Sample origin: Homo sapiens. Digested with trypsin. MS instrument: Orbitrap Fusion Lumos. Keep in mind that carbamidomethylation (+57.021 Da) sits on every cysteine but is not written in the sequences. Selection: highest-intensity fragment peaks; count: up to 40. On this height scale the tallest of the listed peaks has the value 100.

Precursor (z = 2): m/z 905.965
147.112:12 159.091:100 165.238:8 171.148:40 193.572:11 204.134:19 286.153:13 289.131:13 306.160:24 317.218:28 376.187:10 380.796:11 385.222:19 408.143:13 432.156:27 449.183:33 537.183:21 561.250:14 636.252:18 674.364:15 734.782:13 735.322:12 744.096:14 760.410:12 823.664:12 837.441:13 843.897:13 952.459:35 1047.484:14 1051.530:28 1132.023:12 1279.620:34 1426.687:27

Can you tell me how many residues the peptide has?
Residues: 15.

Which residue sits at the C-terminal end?
Lysine (K)

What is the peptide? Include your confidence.
VVWFDLVDYEEVLGK
ID confidence: 0.98

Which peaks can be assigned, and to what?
[(159.091, "W immonium"), (171.148, "a2"), (952.459, "y8"), (1279.620, "y11"), (449.183, "internal WFD"), (1051.530, "y9"), (317.218, "y3"), (1426.687, "y12"), (537.183, "internal DYEE"), (204.134, "y2"), (385.222, "b3"), (674.364, "y6"), (837.441, "y7"), (286.153, "internal VW"), (760.410, "b6"), (147.112, "y1"), (376.187, "internal FDL")]

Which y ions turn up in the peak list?
y1, y2, y3, y6, y7, y8, y9, y11 and y12.

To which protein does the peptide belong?
Aspartyl/asparaginyl beta-hydroxylase (ASPH, Q12797), residues 72 to 86.